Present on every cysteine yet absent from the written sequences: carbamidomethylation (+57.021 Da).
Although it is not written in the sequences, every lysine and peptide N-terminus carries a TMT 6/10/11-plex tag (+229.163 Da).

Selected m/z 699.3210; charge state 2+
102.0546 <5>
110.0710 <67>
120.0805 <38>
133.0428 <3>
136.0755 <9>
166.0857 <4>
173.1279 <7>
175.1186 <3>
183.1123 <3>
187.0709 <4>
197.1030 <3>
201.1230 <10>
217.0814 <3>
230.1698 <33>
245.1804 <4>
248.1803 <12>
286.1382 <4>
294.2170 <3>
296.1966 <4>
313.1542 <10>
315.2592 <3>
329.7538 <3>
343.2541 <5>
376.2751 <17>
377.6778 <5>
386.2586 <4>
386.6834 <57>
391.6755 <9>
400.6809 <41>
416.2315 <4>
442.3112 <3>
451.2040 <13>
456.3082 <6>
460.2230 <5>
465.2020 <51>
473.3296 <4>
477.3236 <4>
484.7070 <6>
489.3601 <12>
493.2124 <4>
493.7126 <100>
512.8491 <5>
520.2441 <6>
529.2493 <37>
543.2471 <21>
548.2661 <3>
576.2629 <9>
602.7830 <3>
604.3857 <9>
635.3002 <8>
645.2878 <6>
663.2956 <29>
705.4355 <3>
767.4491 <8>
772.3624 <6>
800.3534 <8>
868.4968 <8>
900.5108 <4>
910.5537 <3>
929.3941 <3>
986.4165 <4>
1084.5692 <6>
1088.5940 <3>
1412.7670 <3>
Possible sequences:
- GECSHEGVFF (secure)
Elemental formula: C59[13C]4H89N14[15N]O19S | Calculated monoisotopic mass: 1396.6284 Da | Error: -0.7 ppm | Backbone bonds with an ion: 8 of 9 | Protein match: Hemopexin (HPX, Q3SZV7) | Taxon: Bos taurus | Measured neutral mass: 1396.627 Da | Specificity: one end was not made by the enzyme | Residues the ladder does not order: G1-E2
Identified fragments: y1 +F = 166.0857; y2 +F = 313.1542; b2 +GE = 416.2315; b3 +C = 576.2629; b4 +S = 663.2956; b5 +H = 800.3534; b5^2 = 400.6809; b6 +E = 929.3941; b6^2 = 465.2020; b7 +G = 986.4165; b7^2 = 493.7126; b8^2 +V = 543.2471; b4-H2O = 645.2878; b5-H2O^2 = 391.6755; b7-H2O^2 = 484.7070; a3 = 548.2661; a4 = 635.3002; a5 = 772.3624; internal EG = 187.0709; internal EGV = 286.1382; imm(E) = 102.0546; imm(H) = 110.0710; imm(F) = 120.0805; imm(C(cam)) = 133.0428; cleaved tag = 230.1698

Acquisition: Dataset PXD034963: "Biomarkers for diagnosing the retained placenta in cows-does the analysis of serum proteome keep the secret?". Sample: Bos taurus. Sample details: material: serum; time: 12-24 h after calving; mixed groups: retained placenta and physiologic puerperium samples plus pooled internal standard. Cleaved with trypsin. The data come from Q Exactive.